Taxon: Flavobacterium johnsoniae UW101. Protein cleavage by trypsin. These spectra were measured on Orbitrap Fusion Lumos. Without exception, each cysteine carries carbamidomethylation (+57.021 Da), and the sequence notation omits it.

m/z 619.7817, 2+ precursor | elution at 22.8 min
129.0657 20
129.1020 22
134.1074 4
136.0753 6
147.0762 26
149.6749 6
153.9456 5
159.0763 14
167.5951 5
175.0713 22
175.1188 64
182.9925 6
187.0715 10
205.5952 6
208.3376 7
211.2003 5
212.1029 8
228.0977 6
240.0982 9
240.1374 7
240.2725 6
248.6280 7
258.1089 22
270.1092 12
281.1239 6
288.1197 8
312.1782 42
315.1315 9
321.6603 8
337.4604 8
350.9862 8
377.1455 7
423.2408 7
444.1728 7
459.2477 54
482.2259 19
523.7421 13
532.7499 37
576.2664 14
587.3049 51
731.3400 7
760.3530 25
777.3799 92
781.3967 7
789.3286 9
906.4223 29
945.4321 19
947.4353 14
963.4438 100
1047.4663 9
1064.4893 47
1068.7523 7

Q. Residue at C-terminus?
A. It is arginine (R).

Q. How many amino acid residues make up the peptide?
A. It has 10 residues.

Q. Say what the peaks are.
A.
y1 175.1188
y2 312.1782
y3 459.2477
y4 587.3049
y5 777.3799
y6 906.4223
y7 963.4438
y7++ 482.2259
y8 1064.4893
y8++ 532.7499
y9++ 576.2664
b2 175.0713
y5-NH3 760.3530
y7-H2O 945.4321
y8-NH3 1047.4663
y8-H2O++ 523.7421
b3-H2O 258.1089
b4-H2O 315.1315
b5-H2O 444.1728
a2 147.0762
int TG 159.0763
int GE 187.0715
int TGE-H2O 270.1092
int TGE 288.1197
int GEW[+3.9949] 377.1455

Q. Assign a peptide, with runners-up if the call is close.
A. SSTGEW[+3.9949]QFHR
Confidence: 0.90

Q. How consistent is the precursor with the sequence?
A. The calculated value is m/z 619.7811, and the resulting error is +1.0 ppm.

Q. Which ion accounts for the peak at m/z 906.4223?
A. m/z 906.4223 is labelled y6, which refers to the last 6 residues (EWQFHR), charge 1+.

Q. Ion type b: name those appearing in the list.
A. b2.